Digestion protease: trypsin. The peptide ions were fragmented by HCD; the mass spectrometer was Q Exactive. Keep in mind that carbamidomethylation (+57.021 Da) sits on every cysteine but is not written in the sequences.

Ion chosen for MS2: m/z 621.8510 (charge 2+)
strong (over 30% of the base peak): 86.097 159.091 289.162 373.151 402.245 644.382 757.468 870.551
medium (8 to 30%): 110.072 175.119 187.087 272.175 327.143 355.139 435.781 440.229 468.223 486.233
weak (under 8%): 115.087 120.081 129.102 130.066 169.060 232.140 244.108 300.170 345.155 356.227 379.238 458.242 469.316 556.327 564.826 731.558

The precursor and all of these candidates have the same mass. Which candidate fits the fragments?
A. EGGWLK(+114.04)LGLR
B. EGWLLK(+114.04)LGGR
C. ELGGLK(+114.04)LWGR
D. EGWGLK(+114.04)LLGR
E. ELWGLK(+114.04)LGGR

EGWLLK(+114.04)LGGR (B). Compare the matched b and y ions: 1 for A, 11 for B, 2 for C, 5 for D and 8 for E.

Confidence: 0.99
Matched peaks:
| m/z | ion |
|---|---|
| 86.097 | L/I immonium |
| 159.091 | W immonium |
| 169.060 | b2-H2O |
| 175.119 | y1 |
| 232.140 | y2 |
| 244.108 | internal GW |
| 272.175 | internal WL-CO |
| 289.162 | y3 |
| 300.170 | internal WL |
| 345.155 | a3 |
| 355.139 | b3-H2O |
| 356.227 | internal LK(+114.04) |
| 373.151 | b3 |
| 379.238 | y6(2+) |
| 402.245 | y4 |
| 435.781 | y7(2+) |
| 458.242 | a4 |
| 468.223 | b4-H2O |
| 469.316 | internal LLK(+114.04) |
| 486.233 | b4 |
| 644.382 | y5 |
| 757.468 | y6 |
| 870.551 | y7 |